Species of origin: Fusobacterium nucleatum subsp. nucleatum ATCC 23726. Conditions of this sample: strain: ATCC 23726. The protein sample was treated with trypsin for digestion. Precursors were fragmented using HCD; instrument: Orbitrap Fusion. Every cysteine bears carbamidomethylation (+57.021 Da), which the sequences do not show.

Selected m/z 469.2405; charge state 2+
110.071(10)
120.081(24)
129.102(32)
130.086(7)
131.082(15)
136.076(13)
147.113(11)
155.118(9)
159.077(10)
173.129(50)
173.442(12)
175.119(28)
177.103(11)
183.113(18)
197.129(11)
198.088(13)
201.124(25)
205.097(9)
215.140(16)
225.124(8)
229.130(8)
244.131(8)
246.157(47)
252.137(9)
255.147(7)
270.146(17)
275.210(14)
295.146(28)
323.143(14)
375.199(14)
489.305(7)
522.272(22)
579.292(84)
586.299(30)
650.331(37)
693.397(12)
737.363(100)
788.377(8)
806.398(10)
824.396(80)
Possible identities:
#1 LSSAGFEAR	99%
Elemental formula: C40H64N12O14; Share of listed intensity explained: 67%; Cleavages seen: 8 of 8; Organism: Fusobacterium nucleatum; Measured neutral mass: 936.466 Da; Order taken from the database: none
Labelled peaks: y7 at 737.363; y5 at 579.292; y8 at 824.396; a2 at 173.129; y2 at 246.157; y6 at 650.331; y1 at 175.119; b2 at 201.124; Imm-F at 120.081; y4 at 522.272; b2-H2O at 183.113; b3-H2O at 270.146; internal SA-CO at 131.082; y3 at 375.199; internal GF-CO at 177.103; internal SA at 159.077; internal GF at 205.097; y2-NH3 at 229.130